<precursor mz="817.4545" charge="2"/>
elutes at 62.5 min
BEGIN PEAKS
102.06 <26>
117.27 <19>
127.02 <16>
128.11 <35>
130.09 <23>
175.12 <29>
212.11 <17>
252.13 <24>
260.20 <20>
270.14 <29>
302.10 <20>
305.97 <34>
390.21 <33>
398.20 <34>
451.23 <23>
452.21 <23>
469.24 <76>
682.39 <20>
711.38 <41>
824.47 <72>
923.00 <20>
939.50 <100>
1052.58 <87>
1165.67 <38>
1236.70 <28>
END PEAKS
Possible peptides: {"(ac)-LNQALLDLHALGSAR": "moderate, 75%"}
Peak labels:
175.12  y1
390.21  y4
711.38  y7
824.47  y8
939.50  y9
1052.58  y10
1165.67  y11
1236.70  y12
270.14  b2
398.20  b3
469.24  b4
252.13  b2-H2O
451.23  b4-H2O
452.21  b4-NH3
128.11  a1

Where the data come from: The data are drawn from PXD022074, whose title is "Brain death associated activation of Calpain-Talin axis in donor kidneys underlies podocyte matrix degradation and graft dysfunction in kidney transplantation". The specimen is from Homo sapiens. Sample conditions: run type: fraction series; material: kidney cortex biopsy, pooled; fraction: gel slice 21. Proteolytic enzyme: trypsin. What were the spectra measured on? Q Exactive HF.